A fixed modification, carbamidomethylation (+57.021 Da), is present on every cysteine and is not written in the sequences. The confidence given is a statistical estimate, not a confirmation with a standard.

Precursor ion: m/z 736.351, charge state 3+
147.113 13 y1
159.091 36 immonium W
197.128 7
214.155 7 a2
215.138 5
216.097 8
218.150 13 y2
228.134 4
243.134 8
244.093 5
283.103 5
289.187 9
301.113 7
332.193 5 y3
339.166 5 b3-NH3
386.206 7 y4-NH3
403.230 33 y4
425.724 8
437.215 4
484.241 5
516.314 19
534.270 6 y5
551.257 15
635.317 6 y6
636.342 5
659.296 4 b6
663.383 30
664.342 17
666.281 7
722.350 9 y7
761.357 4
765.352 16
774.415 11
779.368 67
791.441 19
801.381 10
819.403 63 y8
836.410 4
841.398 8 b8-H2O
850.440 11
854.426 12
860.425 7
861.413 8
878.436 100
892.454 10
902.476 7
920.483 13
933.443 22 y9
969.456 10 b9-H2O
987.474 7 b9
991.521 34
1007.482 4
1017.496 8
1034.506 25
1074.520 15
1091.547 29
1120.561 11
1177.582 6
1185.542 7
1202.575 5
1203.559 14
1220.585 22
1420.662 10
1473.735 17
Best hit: QLNSESLSQWTNPSTMANAK
Confidence: near certain
Formula: C92H147N27O34S | Calculated monoisotopic mass: 2206.0324 Da | Explained intensity: 27% | Bonds covered: 11 of 19 | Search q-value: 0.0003 | Protein: Serpin B5 (SERPINB5, P36952) | Residues: 249-268 | Organism: Homo sapiens | Precursor neutral mass: 2206.031 Da

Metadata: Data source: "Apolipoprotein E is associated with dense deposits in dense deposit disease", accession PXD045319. The sample analysed here came from Homo sapiens. Conditions of this sample: material: laser-microdissected glomeruli (FFPE kidney biopsy); clinical group: dense deposit disease. Proteolytic enzyme: trypsin.